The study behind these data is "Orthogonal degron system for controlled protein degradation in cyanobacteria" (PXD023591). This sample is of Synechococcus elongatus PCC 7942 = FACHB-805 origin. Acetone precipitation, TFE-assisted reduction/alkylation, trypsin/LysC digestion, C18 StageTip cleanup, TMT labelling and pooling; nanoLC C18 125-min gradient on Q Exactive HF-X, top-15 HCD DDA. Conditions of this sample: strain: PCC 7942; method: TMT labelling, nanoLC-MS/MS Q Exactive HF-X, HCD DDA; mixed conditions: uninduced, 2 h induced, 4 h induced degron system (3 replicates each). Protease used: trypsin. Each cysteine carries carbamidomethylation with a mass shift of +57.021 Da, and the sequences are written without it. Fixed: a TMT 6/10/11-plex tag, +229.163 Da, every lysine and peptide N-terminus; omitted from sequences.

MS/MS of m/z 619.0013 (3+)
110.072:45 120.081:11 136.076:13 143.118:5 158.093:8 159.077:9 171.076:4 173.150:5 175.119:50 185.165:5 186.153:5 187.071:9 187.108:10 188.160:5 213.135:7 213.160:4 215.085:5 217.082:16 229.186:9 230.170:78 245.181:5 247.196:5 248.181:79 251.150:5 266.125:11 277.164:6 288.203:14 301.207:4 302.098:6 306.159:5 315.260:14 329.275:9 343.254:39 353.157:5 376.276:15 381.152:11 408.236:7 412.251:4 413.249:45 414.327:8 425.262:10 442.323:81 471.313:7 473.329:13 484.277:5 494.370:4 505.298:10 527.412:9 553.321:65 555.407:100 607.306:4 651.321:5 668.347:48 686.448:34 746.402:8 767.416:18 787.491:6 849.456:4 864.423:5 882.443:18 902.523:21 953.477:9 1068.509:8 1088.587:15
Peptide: IVIMTDADVDGAHIR 99%
Modifications: only the fixed ones
Elemental formula: C77[13C]4H136N21[15N]O25S
Precursor mass error: -2.8 ppm
Share of listed intensity explained: 72%
Backbone bonds with an ion: 13 of 14
From protein: DNA gyrase subunit B (SEB0035, Q8GIT7)
Position in protein: 501-515
Observed mass: 1853.982 Da
Matched peaks:
m/z 555.407: b3
m/z 442.323: b2
m/z 230.170: cleaved tag
m/z 553.321: y5
m/z 175.119: y1
m/z 668.347: y6
m/z 110.072: Imm-H
m/z 343.254: b1
m/z 686.448: b4
m/z 902.523: b6
m/z 882.443: y8
m/z 767.416: y7
m/z 217.082: internal TD
m/z 1088.587: b8
m/z 288.203: y2
m/z 315.260: a1
m/z 381.152: internal DGAH
m/z 266.125: internal GAH
m/z 425.262: y3
m/z 159.077: internal DA-CO
m/z 527.412: a3
m/z 187.071: internal DA
m/z 953.477: y9
m/z 158.093: y1-NH3
m/z 414.327: a2
m/z 1068.509: y10
m/z 213.135: y3++
m/z 408.236: y3-NH3
m/z 277.164: y5++
m/z 302.098: internal DAD
m/z 787.491: b5
m/z 651.321: y6-NH3
m/z 251.150: internal HI
m/z 185.165: internal VI-CO
m/z 213.160: internal VI